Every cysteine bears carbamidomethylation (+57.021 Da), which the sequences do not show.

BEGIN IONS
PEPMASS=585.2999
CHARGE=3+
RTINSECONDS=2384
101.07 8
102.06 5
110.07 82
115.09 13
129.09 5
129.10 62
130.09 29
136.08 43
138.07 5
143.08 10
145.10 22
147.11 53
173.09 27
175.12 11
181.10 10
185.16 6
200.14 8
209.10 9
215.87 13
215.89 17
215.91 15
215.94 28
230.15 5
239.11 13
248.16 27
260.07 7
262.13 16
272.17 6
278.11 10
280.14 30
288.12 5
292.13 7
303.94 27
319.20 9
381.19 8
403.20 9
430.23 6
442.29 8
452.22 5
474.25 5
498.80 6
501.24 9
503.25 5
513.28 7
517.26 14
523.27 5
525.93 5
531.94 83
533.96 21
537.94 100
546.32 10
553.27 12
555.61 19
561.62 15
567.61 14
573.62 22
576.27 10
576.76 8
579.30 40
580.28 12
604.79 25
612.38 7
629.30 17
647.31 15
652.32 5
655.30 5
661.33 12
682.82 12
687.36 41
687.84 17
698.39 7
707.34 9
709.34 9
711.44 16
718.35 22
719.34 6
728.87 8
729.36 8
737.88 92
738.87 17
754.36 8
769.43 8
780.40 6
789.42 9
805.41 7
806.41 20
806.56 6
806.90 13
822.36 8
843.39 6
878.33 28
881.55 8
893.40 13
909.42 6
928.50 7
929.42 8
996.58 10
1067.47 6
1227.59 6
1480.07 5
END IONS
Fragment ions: 147.11 [y1 +K]; 248.16 [y2 +T]; 319.20 [y3 +A]; 546.32 [y5 +IN]; 789.42 [y7 +QD]; 687.36 [y12²⁺]; 737.88 [y13²⁺ +T]; 806.41 [y14²⁺ +H]; 537.94 [y14³⁺]; 143.08 [b2 +AA]; 280.14 [b3 +H]; 381.19 [b4 +T]; 452.22 [b5 +A]; 604.79 [b11²⁺]; 661.33 [b12²⁺ +I]; 718.35 [b13²⁺ +N]; 129.10 [y1-H2O]; 130.09 [y1-NH3]; 230.15 [y2-H2O]; 728.87 [y13-H2O²⁺]; 729.36 [y13-NH3²⁺]; 262.13 [b3-H2O]; 652.32 [b12-H2O²⁺]; 709.34 [b13-H2O²⁺]; 115.09 [a2]; 579.30 [parent-H2O³⁺]; 513.28 [int(RLDQ)]; 101.07 [Q immonium]; 102.06 [E immonium]; 110.07 [H immonium]
Best candidate: AAHTAERLDQDINATK 99%
Chemical formula: C72H120N24O27; Calculated mass: 1752.8755 Da; Precursor mass error: +1.4 ppm; Protein match: Cdc42-interacting protein 4 (Trip10, Q8CJ53); Position in protein: 151-166; Neutral mass: 1752.878 Da; Order taken from the database: E6-D9, Q10-D11

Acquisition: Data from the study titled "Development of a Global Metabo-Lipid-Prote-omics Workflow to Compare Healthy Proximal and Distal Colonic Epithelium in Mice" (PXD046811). The sample was taken from Mus musculus. Sample conditions: genotype: wild type; health: healthy. Enzymatic digestion was performed using trypsin. Instrument and fragmentation method: Q Exactive HF-X, HCD.